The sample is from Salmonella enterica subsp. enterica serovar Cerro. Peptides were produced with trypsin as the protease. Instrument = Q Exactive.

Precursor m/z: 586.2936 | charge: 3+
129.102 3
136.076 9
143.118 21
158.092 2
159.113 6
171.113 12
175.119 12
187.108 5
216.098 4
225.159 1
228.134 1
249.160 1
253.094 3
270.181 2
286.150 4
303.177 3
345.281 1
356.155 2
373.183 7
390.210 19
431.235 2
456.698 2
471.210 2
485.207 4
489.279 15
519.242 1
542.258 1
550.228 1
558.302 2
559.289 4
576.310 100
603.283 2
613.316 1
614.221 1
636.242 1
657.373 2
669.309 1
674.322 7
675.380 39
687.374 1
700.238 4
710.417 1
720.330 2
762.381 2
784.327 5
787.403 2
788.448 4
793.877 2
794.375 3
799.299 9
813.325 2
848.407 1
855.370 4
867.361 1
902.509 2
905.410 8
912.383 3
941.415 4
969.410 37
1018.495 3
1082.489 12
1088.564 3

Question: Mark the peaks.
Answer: 175.119: y1; 303.177: y2; 390.210: y3; 489.279: y4; 576.310: y5; 675.380: y6; 788.448: y7; 902.509: y8; 1088.564: y10; 613.316: y11²⁺; 793.877: y14²⁺; 171.113: b2; 270.181: b3; 669.309: b6; 784.327: b7; 855.370: b8; 969.410: b9; 485.207: b9²⁺; 1082.489: b10; 158.092: y1-NH3; 286.150: y2-NH3; 373.183: y3-NH3; 558.302: y5-H2O; 559.289: y5-NH3; 657.373: y6-H2O; 720.330: b7-CH4SO; 905.410: b9-CH4SO; 1018.495: b10-CH4SO; 143.118: a2; 941.415: a9; 159.113: internal VS-CO; 187.108: internal VS; 216.098: internal SQ; 228.134: internal NI; 253.094: internal DH; 794.375: y14²⁺ 13C

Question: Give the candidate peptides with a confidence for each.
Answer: AVVM[+15.9949]DHDANIVSVSQR
Chance of being right: 0.99
Not ruled out: none

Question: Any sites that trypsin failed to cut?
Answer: No.

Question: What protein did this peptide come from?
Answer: Glycerol kinase (glpK, Q8ZKP3, Salmonella typhimurium), residues 19 to 34 (not unique: other genes encoding it, 2).